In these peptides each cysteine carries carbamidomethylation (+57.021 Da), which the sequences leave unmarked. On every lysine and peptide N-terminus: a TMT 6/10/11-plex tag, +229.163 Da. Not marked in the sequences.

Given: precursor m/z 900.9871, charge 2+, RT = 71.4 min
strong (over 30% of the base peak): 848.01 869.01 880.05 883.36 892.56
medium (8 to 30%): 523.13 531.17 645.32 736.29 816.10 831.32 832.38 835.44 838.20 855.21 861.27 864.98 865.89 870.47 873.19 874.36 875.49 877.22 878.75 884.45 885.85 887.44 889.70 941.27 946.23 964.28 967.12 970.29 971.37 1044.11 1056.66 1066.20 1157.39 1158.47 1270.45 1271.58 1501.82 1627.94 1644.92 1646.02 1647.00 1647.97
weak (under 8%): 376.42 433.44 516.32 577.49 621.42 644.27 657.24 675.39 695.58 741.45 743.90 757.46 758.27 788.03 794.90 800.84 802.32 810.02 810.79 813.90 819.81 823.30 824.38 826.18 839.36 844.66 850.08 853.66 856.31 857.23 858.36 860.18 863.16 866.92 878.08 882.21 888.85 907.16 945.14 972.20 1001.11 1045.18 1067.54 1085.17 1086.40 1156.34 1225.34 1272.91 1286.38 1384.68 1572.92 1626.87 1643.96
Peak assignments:
y4: 531.17
y5 +I: 644.27
y6 +L: 757.46
y8 +NV: 970.29
b3 +ASQ: 516.32
b4 +E: 645.32
b6 +AD: 831.32
b7 +N: 945.14
b9 +VL: 1157.39
b10 +I: 1270.45
b13 +LQD: 1626.87
y9-H2O: 1067.54
b9 isotope: 1158.47
Match: ASQEADNVLILQDR - confident, 99%
PTMs: only the fixed ones; Molecular formula: C73[13C]4H130N21[15N]O27; Mass error: +0.9 ppm; Intensity explained: 13%; Bonds covered: 8 of 13; From protein: Twinkle mtDNA helicase (TWNK, Q96RR1); Residues: 579-592; Taxon: Homo sapiens; Neutral mass: 1799.960 Da

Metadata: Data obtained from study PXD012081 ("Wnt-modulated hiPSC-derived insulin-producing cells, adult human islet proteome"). The sample material stems from Homo sapiens. The sample: run type: fraction series; material: hiPSC-derived pancreatic endocrine cells and adult pancreatic islets (mixed in TMT pool); extract: basic pH reversed-phase peptide fraction. Digestion: trypsin. MS2 spectra: CID, acquired on Orbitrap Fusion. Fragment masses are of low resolution, good to about 0.5 m/z.